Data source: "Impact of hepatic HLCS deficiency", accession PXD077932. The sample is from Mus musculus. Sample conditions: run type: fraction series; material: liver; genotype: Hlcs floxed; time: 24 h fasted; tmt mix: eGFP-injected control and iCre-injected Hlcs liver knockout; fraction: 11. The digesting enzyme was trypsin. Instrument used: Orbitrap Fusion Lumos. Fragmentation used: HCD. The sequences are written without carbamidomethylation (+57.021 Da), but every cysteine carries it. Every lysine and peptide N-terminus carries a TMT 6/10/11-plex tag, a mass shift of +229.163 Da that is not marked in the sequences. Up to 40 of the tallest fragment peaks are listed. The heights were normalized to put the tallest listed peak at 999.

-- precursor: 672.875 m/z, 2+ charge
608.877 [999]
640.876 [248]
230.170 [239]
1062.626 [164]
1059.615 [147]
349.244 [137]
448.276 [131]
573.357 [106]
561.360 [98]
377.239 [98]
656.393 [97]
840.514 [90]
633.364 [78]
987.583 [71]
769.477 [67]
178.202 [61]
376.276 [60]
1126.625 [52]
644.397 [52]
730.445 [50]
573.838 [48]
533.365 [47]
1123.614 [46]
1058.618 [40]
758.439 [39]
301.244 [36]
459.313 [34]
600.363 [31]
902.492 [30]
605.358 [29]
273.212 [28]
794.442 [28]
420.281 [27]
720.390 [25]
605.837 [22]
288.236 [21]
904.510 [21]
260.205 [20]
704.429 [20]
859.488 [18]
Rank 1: FALM[+15.9949]NM[+15.9949]K
Est. probability: 98%
PTMs: oxidation on M4 and oxidation on M6; Formula: C54[13C]8H103N11[15N]2O15S2; Backbone bonds with an ion: 4 of 6; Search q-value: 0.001
Explained peaks:
tag ion	230.170
a1	349.244
y1	376.276
b1	377.239
a2	420.281
b2	448.276
y2-CH4SO	459.313
a3	533.365
b3	561.360
y3-CH4SO	573.357
p-CH4SO^2+	640.876
b4-CH4SO	644.397
y4-CH4SO	720.390
b5-CH4SO	758.439
y6-CH4SO	904.510